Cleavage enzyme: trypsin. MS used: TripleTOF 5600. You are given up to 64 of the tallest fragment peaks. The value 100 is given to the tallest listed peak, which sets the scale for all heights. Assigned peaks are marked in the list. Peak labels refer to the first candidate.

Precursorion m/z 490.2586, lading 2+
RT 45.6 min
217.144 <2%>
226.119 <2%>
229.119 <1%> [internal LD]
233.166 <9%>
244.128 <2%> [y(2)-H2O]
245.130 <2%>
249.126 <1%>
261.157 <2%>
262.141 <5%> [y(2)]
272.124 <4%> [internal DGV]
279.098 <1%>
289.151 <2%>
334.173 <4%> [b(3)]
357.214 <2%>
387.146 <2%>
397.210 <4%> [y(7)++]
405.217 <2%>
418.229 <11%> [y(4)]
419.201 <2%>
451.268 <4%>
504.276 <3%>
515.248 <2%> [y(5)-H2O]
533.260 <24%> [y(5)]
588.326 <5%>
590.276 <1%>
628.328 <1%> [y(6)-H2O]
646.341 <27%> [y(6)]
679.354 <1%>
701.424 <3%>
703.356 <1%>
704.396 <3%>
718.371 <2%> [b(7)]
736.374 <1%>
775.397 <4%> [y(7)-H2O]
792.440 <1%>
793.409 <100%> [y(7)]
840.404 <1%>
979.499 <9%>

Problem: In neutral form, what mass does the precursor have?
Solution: 978.503 Da, the result of (m/z minus 1.00728) times 2.

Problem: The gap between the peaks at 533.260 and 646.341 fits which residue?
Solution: The gap equals 113.081 and corresponds to leucine or isoleucine (L/I), which has a residue mass of 113.084.

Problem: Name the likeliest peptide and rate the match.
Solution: SVFLDGVDK [almost certain]